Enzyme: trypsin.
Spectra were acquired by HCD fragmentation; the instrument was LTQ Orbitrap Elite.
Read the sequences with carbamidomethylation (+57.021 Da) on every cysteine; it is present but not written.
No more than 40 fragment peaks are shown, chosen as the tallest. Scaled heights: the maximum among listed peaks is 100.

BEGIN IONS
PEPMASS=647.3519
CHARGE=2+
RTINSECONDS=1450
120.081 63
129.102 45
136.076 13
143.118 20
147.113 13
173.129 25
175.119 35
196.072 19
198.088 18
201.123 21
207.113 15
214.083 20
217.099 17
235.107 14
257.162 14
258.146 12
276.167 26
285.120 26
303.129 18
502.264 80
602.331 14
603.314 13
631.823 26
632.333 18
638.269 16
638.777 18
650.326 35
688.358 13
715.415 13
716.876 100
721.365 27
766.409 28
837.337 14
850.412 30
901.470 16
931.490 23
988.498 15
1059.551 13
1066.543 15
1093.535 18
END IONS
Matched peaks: y1 = 175.119; y9 = 1066.543; immonium F = 120.081
Suggested sequence: KVADFFGKEPR
Estimated confidence: low, 60%